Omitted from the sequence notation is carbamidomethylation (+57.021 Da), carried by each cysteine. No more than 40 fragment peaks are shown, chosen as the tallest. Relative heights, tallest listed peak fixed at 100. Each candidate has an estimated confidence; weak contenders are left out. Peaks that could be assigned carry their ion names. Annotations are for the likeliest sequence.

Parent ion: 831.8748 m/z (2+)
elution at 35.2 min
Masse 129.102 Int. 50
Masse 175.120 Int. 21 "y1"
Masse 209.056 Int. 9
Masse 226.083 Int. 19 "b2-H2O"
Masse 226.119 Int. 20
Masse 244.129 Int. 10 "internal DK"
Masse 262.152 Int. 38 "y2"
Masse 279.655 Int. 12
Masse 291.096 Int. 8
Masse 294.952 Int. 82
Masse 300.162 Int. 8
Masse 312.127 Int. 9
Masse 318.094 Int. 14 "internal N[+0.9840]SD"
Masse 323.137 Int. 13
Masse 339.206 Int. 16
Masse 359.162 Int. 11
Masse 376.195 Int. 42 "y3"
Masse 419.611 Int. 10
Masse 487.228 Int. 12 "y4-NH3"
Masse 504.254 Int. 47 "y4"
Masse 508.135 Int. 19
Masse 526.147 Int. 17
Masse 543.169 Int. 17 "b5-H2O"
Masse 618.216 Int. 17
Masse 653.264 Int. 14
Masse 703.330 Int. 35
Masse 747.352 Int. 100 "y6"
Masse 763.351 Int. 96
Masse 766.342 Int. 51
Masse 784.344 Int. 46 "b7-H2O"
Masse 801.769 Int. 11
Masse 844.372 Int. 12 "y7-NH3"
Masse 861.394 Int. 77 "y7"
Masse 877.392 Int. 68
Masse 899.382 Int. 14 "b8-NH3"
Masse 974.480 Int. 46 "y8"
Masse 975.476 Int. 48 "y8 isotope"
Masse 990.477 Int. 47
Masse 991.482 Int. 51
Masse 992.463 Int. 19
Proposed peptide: QN[+0.9840]SDDKLNGWQNSR
Posterior probability: 0.70
Other possibilities: Q[+0.9840]NSDDKLNGWQNSR (prob. 0.20)
The doubt is over which residue is modified.

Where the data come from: Taxon: Homo sapiens. Proteins were proteolysed with trypsin. Which fragmentation method? HCD.